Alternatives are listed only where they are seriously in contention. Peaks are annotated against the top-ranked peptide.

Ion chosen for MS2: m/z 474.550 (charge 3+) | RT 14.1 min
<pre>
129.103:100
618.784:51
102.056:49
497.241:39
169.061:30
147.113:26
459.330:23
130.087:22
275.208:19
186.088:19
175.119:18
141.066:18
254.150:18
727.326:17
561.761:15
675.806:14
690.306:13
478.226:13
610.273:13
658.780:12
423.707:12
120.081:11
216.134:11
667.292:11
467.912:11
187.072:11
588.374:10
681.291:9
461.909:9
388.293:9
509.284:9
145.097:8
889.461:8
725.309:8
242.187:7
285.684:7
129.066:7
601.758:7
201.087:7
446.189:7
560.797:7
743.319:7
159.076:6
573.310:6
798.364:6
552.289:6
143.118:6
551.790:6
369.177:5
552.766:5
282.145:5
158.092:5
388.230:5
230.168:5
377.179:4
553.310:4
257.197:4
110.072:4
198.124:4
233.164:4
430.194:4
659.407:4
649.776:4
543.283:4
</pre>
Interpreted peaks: 175.119: y1 +R | 377.179: y3 +SD | 478.226: y4 +T | 690.306: y6 +PD | 423.707: y7 2+ +R | 497.241: y8 2+ +F | 561.761: y9 2+ +E | 618.784: y10 2+ +N | 675.806: y11 2+ +N | 186.088: b2 +AN | 610.273: y10-NH3 2+ | 667.292: y11-NH3 2+ | 169.061: b2-NH3 | 158.092: a2 | 102.056: imm. E | 120.081: imm. F
Hits:
1. ANNEFRPDTSDR (confidence 0.99)
Modifications: none
Monoisotopic mass: 1420.6331 Da
Organism: Photorhabdus laumondii
Observed mass: 1420.628 Da
Order not shown by the fragments: P7-D8, S10-D11

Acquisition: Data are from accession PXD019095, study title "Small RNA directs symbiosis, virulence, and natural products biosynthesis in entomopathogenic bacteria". Organism(s): Photorhabdus laumondii. The digesting enzyme was trypsin. Instrument used: Q Exactive.